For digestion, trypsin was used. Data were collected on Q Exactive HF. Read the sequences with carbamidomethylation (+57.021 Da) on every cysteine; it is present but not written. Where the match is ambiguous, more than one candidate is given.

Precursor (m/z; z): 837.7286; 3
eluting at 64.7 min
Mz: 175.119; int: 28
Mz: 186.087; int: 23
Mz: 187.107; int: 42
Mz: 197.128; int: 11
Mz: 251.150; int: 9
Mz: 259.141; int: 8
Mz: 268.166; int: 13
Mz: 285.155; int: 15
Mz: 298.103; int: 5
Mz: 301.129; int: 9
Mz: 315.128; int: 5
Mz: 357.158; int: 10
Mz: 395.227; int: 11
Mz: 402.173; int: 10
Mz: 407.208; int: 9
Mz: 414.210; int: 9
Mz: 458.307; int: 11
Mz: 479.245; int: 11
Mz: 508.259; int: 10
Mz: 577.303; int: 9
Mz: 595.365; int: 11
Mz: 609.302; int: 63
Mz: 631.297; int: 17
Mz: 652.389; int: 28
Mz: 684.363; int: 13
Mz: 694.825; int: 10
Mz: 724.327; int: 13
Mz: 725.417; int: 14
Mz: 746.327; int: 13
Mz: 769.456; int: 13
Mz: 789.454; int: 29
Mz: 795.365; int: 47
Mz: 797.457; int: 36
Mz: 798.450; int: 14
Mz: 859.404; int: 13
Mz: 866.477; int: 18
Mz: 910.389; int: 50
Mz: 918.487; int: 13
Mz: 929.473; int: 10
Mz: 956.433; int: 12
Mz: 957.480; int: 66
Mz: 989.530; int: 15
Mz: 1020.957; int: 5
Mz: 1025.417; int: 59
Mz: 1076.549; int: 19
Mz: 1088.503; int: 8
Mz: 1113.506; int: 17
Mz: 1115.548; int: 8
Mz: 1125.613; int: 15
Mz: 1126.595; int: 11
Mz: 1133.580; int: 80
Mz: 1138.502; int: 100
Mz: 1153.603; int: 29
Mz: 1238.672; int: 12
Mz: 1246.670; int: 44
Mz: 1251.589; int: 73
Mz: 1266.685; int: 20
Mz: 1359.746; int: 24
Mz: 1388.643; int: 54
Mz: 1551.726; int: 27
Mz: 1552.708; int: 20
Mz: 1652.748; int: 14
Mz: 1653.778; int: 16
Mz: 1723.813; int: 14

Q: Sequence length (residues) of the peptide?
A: It has 23 residues.

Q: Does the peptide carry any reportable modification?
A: No, none.

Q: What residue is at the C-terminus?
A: That is arginine (R).

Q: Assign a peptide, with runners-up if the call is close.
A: VTIGQDGTSTYHLLDDADTTMTR
Estimated confidence: confident

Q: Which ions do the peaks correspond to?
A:
- y1, 175.119
- y2-NH3, 259.141
- internal TYH, 402.173
- y3, 407.208
- internal YHL, 414.210
- y4, 508.259
- y5, 609.302
- y12++, 694.825
- y6, 724.327
- y7, 795.365
- b9, 859.404
- y8, 910.389
- y9, 1025.417
- y10, 1138.502
- y11, 1251.589
- y12, 1388.643
- y13, 1551.726
- y14, 1652.748
Likely interfering peptide: ELRDGLICPVLIGSAEHGHGILR [z=3] - y4 458.307, y5 595.365, y6 652.389, b6 684.363, y8 918.487, b8 957.480, y9 989.530, y11 1133.580, b10 1153.603, y12 1246.670, b11 1266.685, y13 1359.746